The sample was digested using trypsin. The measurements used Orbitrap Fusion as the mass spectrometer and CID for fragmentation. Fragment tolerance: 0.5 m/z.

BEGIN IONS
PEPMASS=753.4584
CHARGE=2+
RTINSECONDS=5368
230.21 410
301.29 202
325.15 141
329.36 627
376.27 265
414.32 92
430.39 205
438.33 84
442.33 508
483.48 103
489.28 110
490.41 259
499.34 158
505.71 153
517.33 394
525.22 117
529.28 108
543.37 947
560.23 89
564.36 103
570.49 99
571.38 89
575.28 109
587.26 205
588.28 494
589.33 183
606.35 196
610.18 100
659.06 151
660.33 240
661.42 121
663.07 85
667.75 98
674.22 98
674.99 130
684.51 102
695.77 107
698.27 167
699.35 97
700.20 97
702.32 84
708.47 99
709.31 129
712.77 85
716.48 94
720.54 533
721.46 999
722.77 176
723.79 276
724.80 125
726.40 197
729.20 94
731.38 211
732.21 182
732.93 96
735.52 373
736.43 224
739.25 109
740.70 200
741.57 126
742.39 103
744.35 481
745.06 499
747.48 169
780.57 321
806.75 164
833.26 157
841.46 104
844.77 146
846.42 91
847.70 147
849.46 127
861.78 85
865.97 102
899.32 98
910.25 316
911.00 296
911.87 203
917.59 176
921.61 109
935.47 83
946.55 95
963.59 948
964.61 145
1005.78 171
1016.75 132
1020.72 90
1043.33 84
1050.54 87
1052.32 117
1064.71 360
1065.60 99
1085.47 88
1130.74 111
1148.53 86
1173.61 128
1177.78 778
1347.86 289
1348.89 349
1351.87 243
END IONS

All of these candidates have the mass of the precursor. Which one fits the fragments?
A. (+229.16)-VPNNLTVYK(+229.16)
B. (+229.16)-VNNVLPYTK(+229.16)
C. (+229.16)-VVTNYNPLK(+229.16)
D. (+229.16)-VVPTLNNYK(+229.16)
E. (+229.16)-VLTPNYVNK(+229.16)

Candidate E. Ion matches (b and y): 7 for A, 5 for B, 9 for C, 7 for D and 12 for E.

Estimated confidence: confident
Explained peaks: 301.29: a1, 329.36: b1, 376.27: y1, 414.32: a2, 442.33: b2, 490.41: y2, 543.37: b3, 744.35: precursor-H2O(2+), 917.59: b6, 963.59: y6, 964.61: y6 13C, 1016.75: b7, 1064.71: y7, 1065.60: y7 13C, 1130.74: b8, 1177.78: y8